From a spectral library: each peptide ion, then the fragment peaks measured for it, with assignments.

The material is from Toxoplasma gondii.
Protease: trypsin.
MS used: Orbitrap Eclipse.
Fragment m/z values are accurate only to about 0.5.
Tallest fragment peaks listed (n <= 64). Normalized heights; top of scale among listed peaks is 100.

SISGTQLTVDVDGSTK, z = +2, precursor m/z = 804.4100
(129.1 16) <y(1)-H2O>
(173.2 88) <a(2)>
(175.1 14)
(201.1 50) <b(2)>
(214.1 15)
(228.1 12)
(246.2 16)
(248.1 12) <y(2)>
(249.1 16)
(288.2 18) <b(3)>
(320.2 16)
(356.2 23)
(374.2 24)
(392.2 36) <y(4)>
(393.3 12) <y(4) iso1>
(410.3 14)
(428.3 21) <b(5)-H2O>
(444.3 12)
(489.2 12)
(507.3 78) <y(5)>
(508.3 23) <y(5) iso1>
(538.4 16)
(539.4 15)
(556.3 24) <b(6)-H2O>
(557.4 15)
(572.9 13)
(588.4 17) <y(6)-H2O>
(606.3 62) <y(6)>
(607.4 26) <y(6) iso1>
(614.1 12)
(623.7 21)
(624.5 13)
(652.4 15)
(669.4 25) <b(7)-H2O>
(687.5 14) <b(7)>
(721.4 61) <y(7)>
(722.4 26) <y(7) iso1>
(726.6 17)
(740.5 12)
(741.5 12)
(774.7 12)
(795.7 17) <precursor-H2O++>
(796.5 12)
(799.1 51)
(820.5 47) <y(8)>
(821.5 26) <y(8) iso1>
(882.6 19)
(921.5 100) <y(9)>
(922.5 48) <y(9) iso1>
(923.4 15)
(1018.6 13)
(1034.7 55) <y(10)>
(1035.6 50)
(1036.5 15)
(1145.6 12) <y(11)-NH3>
(1146.7 13)
(1147.7 19)
(1162.7 13) <y(11)>
(1218.8 17)
(1256.7 13) <b(13)-NH3>
(1360.9 14) <b(14)>
(1407.8 20) <y(14)>
(1408.8 22) <y(14) iso1>
(1409.8 14)
ID confidence: firm

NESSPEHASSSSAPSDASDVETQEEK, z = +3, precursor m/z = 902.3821
(216.1 25) <a(2)>
(226.1 16)
(244.1 33) <b(2)>
(258.1 17)
(276.1 19)
(300.2 30)
(371.1 36)
(533.2 25) <y(4) or y(9)++>
(548.4 16)
(573.2 18)
(582.6 24)
(583.4 21)
(598.5 16)
(600.5 18)
(604.7 22)
(609.5 22)
(628.4 19)
(634.4 28) <y(5)>
(648.4 21)
(651.8 35)
(670.8 33)
(701.5 64)
(718.1 100) <y(13)++>
(729.9 19)
(731.4 25) <y(21)+++>
(732.3 58)
(750.0 62)
(753.7 26) <y(14)++>
(763.4 38) <y(6)>
(764.4 27)
(765.5 17)
(770.2 78)
(785.6 21)
(819.3 49)
(838.5 63)
(852.4 25) <b(8)>
(854.5 16)
(862.6 45) <y(7)>
(870.4 17)
(884.6 32)
(885.5 32)
(886.5 35)
(904.8 30)
(964.1 22)
(977.6 44) <y(8)>
(1010.4 23)
(1064.6 57) <y(9)>
(1065.5 17) <y(9) iso1>
(1135.6 39) <y(10)>
(1182.7 17)
(1201.6 27)
(1250.6 22) <y(11)>
(1251.4 25)
(1253.7 46) <b(13)-H2O>
(1254.7 38) <b(13)-H2O iso1>
(1255.7 16)
(1271.7 60) <b(13)>
(1272.8 41) <b(13) iso1>
(1273.6 26)
(1337.7 28) <y(12)>
(1338.7 27) <y(12) iso1>
(1434.8 82) <y(13)>
(1435.8 50) <y(13) iso1>
(1436.8 16)
ID confidence: firm

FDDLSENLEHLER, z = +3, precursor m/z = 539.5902
(120.1 57) <imm F>
(121.1 7)
(129.1 13)
(130.1 15)
(147.0 13)
(159.1 21)
(175.1 9) <y(1)>
(185.2 24)
(201.1 13)
(213.2 22)
(217.0 11)
(235.1 11) <a(2)>
(241.1 6)
(263.2 14) <b(2)>
(365.2 6)
(378.2 10) <b(3)>
(387.4 21)
(410.3 12)
(417.3 15) <y(3)>
(419.4 100)
(420.2 21)
(445.3 8)
(448.3 7)
(455.7 9) <y(7)++>
(496.3 6)
(511.6 8)
(512.3 9)
(526.1 7)
(552.0 6)
(554.4 21) <y(4)>
(555.4 10) <y(4) iso1>
(556.3 6)
(562.4 7)
(564.0 24) <y(9)++>
(565.0 9)
(587.9 8)
(611.5 6) <y(10)-H2O++>
(613.2 6)
(620.4 12) <y(10)++>
(625.4 13)
(626.4 7)
(676.5 10)
(677.7 9)
(678.5 12)
(683.5 22) <y(5)>
(684.4 9) <y(5) iso1>
(688.6 9)
(702.9 13)
(717.6 12)
(718.5 7)
(727.1 8)
(735.9 12)
(740.5 21)
(741.5 10)
(752.7 10)
(774.5 7)
(837.5 12)
(838.4 7)
(910.6 12) <y(7)>
(917.6 8)
(988.7 9)
(989.5 6)
(1039.6 7) <y(8)>
(1126.6 7) <y(9)>
ID confidence: firm

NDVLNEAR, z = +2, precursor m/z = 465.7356
(84.1 23)
(86.1 39) <imm L/I>
(87.0 13)
(88.0 13)
(102.0 7)
(110.1 24)
(120.1 12)
(129.1 21)
(136.1 23)
(158.1 10)
(171.2 34)
(175.2 37) <y(1)>
(184.1 15)
(185.1 14)
(186.1 8)
(187.2 8)
(199.2 9)
(202.1 22) <a(2)>
(212.1 8) <b(2)-H2O>
(230.1 50) <b(2)>
(246.2 25) <y(2)>
(252.2 7)
(263.8 9)
(267.1 8)
(270.2 8)
(283.5 8)
(284.2 8)
(288.2 11)
(305.5 8)
(312.2 10) <b(3)-NH3>
(317.3 10)
(329.2 24) <b(3)>
(331.1 12)
(342.3 12)
(361.9 10)
(366.2 8)
(375.1 10) <y(3)>
(386.2 10)
(399.5 9)
(472.3 9) <y(4)-NH3>
(473.3 26)
(489.3 44) <y(4)>
(490.3 13) <y(4) iso1>
(499.3 8)
(506.5 7)
(546.4 7)
(572.4 12)
(574.4 20)
(590.5 7)
(598.8 9)
(599.6 7)
(602.4 100) <y(5)>
(603.4 27) <y(5) iso1>
(638.4 8)
(645.5 13)
(667.4 15) <b(6)-H2O>
(701.5 37) <y(6)>
(702.5 17) <y(6) iso1>
(796.5 24)
(797.5 7)
(816.6 13) <y(7)>
(817.6 7) <y(7) iso1>
(826.5 18)
(827.5 8)
ID confidence: firm

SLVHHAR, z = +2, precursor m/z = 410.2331
(70.0 22)
(72.0 32) <imm V>
(84.0 28)
(86.1 35) <imm L/I>
(87.0 10)
(110.1 69) <imm H>
(120.0 9)
(129.1 23)
(130.1 12)
(166.1 8)
(173.2 100) <a(2)>
(174.1 10)
(175.2 54) <y(1)>
(201.1 51) <b(2)>
(202.4 9)
(209.1 11)
(237.2 11)
(246.2 24) <y(2)>
(258.1 8)
(260.8 82) <y(4)++>
(266.3 7)
(267.2 11)
(275.1 16)
(293.2 9)
(296.5 10)
(298.0 8)
(302.2 8)
(310.3 30) <y(5)++>
(315.6 14)
(319.2 15)
(322.6 14)
(329.2 9)
(330.2 8)
(343.9 8)
(345.4 9)
(359.2 10)
(364.4 7)
(366.4 27)
(369.4 10)
(371.4 8)
(374.2 15)
(376.1 10)
(379.2 9)
(383.3 82) <y(3)>
(384.3 22) <y(3) iso1>
(390.5 21)
(392.1 19)
(393.2 8)
(400.2 9)
(401.2 10) <precursor-H2O++>
(404.2 19)
(405.2 10)
(430.5 9)
(437.4 8) <b(4)>
(457.3 10)
(458.3 12)
(460.5 9)
(466.3 8)
(488.4 10)
(503.3 9) <y(4)-NH3>
(520.4 86) <y(4)>
(521.3 24) <y(4) iso1>
(619.4 53) <y(5)>
(620.4 17) <y(5) iso1>
ID confidence: firm

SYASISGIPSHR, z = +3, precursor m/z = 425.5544
(86.2 40) <imm L/I>
(87.0 11)
(110.1 22) <imm H>
(120.1 26)
(129.1 11)
(130.1 8)
(136.1 33) <imm Y>
(147.1 8)
(159.1 7)
(173.2 24)
(175.1 42) <y(1)>
(178.1 16)
(185.1 13)
(201.1 12)
(203.0 7)
(218.1 9)
(223.2 89) <a(2)>
(224.2 13)
(225.1 7)
(226.2 8)
(235.2 7)
(248.7 28) <y(4)++>
(251.1 20) <b(2)>
(252.1 10)
(254.2 8)
(258.2 7)
(288.2 7)
(304.1 7) <b(3)-H2O>
(321.3 7)
(322.2 7) <b(3)>
(327.0 7)
(345.3 7)
(358.9 8)
(359.8 10)
(380.3 8)
(381.4 8)
(391.2 7) <b(4)-H2O>
(394.7 9)
(399.2 17) <y(3)>
(400.4 11)
(403.1 7)
(409.3 8) <b(4)>
(444.5 6)
(448.2 7)
(461.3 7)
(478.3 8) <y(4)-H2O>
(479.2 11)
(496.3 100) <y(4)>
(497.3 30) <y(4) iso1>
(498.2 8)
(500.3 7)
(501.5 7)
(504.4 7)
(508.1 7)
(534.3 23)
(535.4 11)
(555.9 6)
(575.4 8)
(609.4 7)
(647.4 6)
(666.4 18) <y(6) or b(7)>
(667.5 10)
(753.5 44) <y(7)>
(754.5 15) <y(7) iso1>
ID confidence: firm